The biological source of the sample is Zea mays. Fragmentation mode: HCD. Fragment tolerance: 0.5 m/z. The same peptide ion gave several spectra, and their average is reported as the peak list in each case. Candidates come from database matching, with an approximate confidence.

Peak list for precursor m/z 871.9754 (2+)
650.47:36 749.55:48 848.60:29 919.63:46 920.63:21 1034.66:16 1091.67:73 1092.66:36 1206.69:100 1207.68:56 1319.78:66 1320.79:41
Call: AVGPVLDGDAVVTINFR (confidence 99%)
Calculated monoisotopic mass: 1741.9363 Da
Share of listed intensity explained: 100%
Cleavages seen: 8 of 16
Protein match: 2,3-bisphosphoglycerate-independent phosphoglycerate mutase (P30792)
Organism: Zea mays
Stretches of unproven order: A1-V5, T13-R17
Explained peaks:
650.47 y5
749.55 y6
848.60 y7
919.63 y8
920.63 y8+i
1034.66 y9
1091.67 y10
1092.66 y10+i
1206.69 y11
1207.68 y11+i
1319.78 y12
1320.79 y12+i